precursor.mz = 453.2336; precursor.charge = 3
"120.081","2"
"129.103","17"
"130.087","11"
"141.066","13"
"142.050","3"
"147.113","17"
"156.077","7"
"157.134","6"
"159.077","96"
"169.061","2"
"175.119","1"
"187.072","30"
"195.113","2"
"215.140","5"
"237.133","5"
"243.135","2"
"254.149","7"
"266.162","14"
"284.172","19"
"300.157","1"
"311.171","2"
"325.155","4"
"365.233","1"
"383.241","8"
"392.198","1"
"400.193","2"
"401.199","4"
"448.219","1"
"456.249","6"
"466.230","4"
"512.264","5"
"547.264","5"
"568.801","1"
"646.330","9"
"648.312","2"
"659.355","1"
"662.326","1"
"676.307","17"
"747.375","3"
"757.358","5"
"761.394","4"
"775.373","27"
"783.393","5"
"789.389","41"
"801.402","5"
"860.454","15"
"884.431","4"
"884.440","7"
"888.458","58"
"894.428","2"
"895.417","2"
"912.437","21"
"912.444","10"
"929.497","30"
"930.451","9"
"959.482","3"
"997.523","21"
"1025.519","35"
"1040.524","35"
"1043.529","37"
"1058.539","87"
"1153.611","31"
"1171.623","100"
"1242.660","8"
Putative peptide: DALENRFEVHK
How sure: 0.99
Modifications: none
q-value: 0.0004
Source protein: UPF0160 protein C27H6.8 (LOC113499403, A0A7E5W621)
Residues: 235-245
Species: Trichoplusia ni
Order not fixed by the main ion series: N5-R6, F7-E8
Fragment assignments:
m/z 1171.623: y9
m/z 159.077: a2
m/z 1058.539: y8
m/z 1040.524: y8-H2O
m/z 1153.611: y9-H2O
m/z 187.072: b2
m/z 929.497: y7
m/z 284.172: y2
m/z 129.103: y1-H2O
m/z 147.113: y1
m/z 266.162: y2-H2O
m/z 130.087: y1-NH3
m/z 383.241: y3
m/z 1242.660: y10
m/z 456.249: y7-H2O++
m/z 547.264: internal ENRF
m/z 215.140: internal LE-CO
m/z 237.133: internal VH
m/z 243.135: internal LE
m/z 120.081: imm F
m/z 400.193: internal ENR
m/z 169.061: b2-H2O
m/z 300.157: b3
m/z 365.233: y3-H2O
m/z 659.355: y5

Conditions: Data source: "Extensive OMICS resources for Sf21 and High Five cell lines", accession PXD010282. The study covers Spodoptera frugiperda and Trichoplusia ni. Experimental condition: strain: High Five; material: cells; extract: tryptic peptides, high pH reversed-phase prefractionated; method: MaxQuant Andromeda peak list, HCD FTMS. Digestion: trypsin. Charge deconvolution was applied to those fragments whose charge was readable.